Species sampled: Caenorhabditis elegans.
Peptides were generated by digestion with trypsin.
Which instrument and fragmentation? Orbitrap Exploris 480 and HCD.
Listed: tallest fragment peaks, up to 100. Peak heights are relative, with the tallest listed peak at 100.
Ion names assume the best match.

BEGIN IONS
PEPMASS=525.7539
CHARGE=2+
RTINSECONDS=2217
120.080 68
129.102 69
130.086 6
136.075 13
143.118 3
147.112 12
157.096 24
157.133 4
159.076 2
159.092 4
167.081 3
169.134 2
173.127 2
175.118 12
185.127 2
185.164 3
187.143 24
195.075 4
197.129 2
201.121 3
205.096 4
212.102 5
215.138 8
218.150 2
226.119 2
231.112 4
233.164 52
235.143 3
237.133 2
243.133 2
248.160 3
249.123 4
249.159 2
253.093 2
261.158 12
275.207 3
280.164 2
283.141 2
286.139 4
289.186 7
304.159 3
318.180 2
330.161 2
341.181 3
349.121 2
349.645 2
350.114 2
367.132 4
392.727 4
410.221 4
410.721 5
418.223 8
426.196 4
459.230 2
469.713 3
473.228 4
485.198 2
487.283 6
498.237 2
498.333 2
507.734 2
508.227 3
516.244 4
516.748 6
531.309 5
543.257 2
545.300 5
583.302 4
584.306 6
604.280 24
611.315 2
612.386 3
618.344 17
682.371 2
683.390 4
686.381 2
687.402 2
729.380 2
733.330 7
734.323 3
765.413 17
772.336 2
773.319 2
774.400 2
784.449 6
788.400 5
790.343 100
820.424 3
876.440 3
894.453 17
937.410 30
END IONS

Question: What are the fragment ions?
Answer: 175.118 [y1]; 304.159 [y2]; 604.280 [y4]; 733.330 [y5]; 790.343 [y6]; 937.410 [y7]; 261.158 [b2]; 318.180 [b3]; 772.336 [y6-H2O]; 773.319 [y6-NH3]; 233.164 [a2]; 516.748 [precursor-H2O++]; 205.096 [int. FG]; 120.080 [imm(F)]; 159.092 [imm(W)]

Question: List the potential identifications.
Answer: LFGEWNER (confidence 99%)

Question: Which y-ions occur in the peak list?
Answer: y1, y2, y4, y5, y6 and y7.

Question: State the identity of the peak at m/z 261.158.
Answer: You are looking at b2 at m/z 261.158, which corresponds to the first 2 residues (LF), charge 1+.

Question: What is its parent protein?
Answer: Ig-like domain-containing protein (mrps-27, G5ECC9), residues 348 to 355.

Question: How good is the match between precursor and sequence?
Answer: m/z (calc) = 525.7538; error = +0.2 ppm.